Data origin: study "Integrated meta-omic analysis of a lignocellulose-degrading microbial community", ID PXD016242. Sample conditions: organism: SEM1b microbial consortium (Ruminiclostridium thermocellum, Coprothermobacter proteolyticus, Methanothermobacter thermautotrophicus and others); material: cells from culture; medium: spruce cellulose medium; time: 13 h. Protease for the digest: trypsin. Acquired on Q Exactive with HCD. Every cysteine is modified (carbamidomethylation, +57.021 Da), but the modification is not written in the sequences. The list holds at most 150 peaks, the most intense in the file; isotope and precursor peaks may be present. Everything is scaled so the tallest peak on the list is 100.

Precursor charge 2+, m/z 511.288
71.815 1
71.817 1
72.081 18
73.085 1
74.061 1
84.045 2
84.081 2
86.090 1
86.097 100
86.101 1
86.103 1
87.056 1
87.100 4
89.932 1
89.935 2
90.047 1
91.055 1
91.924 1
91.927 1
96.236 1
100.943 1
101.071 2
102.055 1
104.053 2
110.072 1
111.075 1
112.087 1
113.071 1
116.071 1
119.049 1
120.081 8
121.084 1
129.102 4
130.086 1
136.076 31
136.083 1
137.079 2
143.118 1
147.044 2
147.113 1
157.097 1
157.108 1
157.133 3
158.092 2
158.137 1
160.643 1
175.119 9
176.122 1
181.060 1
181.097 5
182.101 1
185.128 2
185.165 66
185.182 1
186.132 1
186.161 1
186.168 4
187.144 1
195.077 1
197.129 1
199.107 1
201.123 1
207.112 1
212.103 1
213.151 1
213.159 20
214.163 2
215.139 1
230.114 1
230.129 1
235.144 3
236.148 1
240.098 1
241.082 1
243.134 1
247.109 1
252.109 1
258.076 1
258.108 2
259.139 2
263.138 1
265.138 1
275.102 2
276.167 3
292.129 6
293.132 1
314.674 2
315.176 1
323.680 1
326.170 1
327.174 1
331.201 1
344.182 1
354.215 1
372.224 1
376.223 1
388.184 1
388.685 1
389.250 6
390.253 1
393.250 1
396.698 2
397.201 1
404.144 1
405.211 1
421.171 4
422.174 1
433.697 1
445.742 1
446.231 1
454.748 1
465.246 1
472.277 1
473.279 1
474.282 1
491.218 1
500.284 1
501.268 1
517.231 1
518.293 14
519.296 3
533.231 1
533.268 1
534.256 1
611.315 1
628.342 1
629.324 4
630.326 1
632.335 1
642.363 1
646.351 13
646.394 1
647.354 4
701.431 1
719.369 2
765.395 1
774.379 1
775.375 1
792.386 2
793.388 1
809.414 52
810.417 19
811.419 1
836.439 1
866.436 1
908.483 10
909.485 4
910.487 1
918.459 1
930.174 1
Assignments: 72.081 imm. V, 73.085 imm. V 13C, 74.061 imm. T, 84.045 imm. E-H2O, 86.097 imm. L/I, 101.071 imm. Q, 102.055 imm. E, 112.087 imm. R-NH3, 136.076 imm. Y, 137.079 imm. Y 13C, 157.108 y1-H2O, 158.092 y1-NH3, 175.119 y1, 176.122 y1 13C, 185.165 a2, 187.144 internal LT-CO, 197.129 internal LT-H2O, 213.159 b2, 214.163 b2 13C, 215.139 internal LT, 230.114 internal QE-CO, 235.144 internal VY-CO, 236.148 internal VY-CO 13C, 240.098 internal QE-H2O, 243.134 internal EL, 258.108 internal QE, 259.139 y2-NH3, 263.138 internal VY, 276.167 y2, 292.129 internal YQ, 293.132 internal YQ 13C, 314.674 y5-H2O++, 315.176 y5-H2O++ 13C, 323.680 y5++, 326.170 internal ELT-H2O, 327.174 internal ELT-H2O 13C, 344.182 internal ELT, 372.224 y3-NH3, 376.223 b3, 389.250 y3, 390.253 y3 13C, 396.698 y6-NH3++, 397.201 y6-NH3++ 13C, 405.211 y6++, 421.171 internal YQE, 422.174 internal YQE 13C, 445.742 y7-H2O++, 446.231 y7-NH3++, 454.748 y7++, 500.284 y4-H2O, 501.268 y4-NH3, 518.293 y4, 519.296 y4 13C, 534.256 internal YQEL, 628.342 y5-H2O, 629.324 y5-NH3, 630.326 y5-NH3 13C, 646.351 y5, 647.354 y5 13C, 792.386 y6-NH3, 793.388 y6-NH3 13C, 809.414 y6, 810.417 y6 13C, 811.419 y6 13C2, 908.483 y7, 909.485 y7 13C, 910.487 y7 13C2
Plausible peptides:
1) IVYQELTR [99%]
Modified residues: none; Monoisotopic mass: 1020.5604 Da; Matched intensity: 85%; From protein: 2,3-bisphosphoglycerate-independent phosphoglycerate mutase (gpmI, A3DBQ2); Location: 74-81; Taxon: Acetivibrio thermocellus; Neutral mass: 1020.561 Da; Residues whose order the peaks leave open: none